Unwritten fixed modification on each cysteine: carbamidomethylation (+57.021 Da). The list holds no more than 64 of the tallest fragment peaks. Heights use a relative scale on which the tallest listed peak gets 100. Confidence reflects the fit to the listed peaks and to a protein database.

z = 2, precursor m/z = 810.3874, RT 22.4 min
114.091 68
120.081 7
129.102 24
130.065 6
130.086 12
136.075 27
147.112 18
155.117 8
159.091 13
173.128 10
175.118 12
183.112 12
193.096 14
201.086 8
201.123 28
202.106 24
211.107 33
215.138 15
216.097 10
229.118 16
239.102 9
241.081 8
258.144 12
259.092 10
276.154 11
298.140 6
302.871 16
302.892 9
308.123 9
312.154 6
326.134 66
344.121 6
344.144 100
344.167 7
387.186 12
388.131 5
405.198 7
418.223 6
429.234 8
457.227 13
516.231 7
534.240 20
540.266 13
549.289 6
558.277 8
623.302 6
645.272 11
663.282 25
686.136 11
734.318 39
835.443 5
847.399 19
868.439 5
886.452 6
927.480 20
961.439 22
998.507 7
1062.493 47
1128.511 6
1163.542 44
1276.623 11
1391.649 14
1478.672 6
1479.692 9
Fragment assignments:
- 344.144: b3
- 114.091: a1
- 326.134: b3-H2O
- 1062.493: y9
- 1163.542: y10
- 734.318: y6
- 211.107: b2-H2O
- 201.123: a2
- 663.282: y5
- 129.102: y1-H2O
- 961.439: y8
- 534.240: y4
- 847.399: y7
- 147.112: y1
- 229.118: b2
- 215.138: int. LT
- 1391.649: y12
- 457.227: b4
- 540.266: b5-H2O
- 258.144: y2-H2O
- 387.186: y3-H2O
- 130.086: y1-NH3
- 645.272: y5-H2O
- 1276.623: y11
- 276.154: y2
- 259.092: int. EE
- 216.097: int. TN
- 429.234: a4
- 201.086: int. AE
- 558.277: b5
- 241.081: int. EE-H2O
- 516.231: y4-H2O
- 405.198: y3
- 1478.672: y13
- 886.452: b8
- 868.439: b8-H2O
- 388.131: int. EEE
Likeliest peptide: [Acetyl]-VSDLTTNLAEEEEK (80%)
Neutral mass: 1618.760 Da

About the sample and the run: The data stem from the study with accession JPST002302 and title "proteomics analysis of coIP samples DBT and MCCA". The sample originates from Mus musculus. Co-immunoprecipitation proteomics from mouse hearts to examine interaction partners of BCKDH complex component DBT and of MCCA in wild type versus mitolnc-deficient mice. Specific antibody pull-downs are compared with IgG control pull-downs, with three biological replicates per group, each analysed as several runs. Protein cleavage by trypsin. Recorded with HCD fragmentation (instrument: Q Exactive).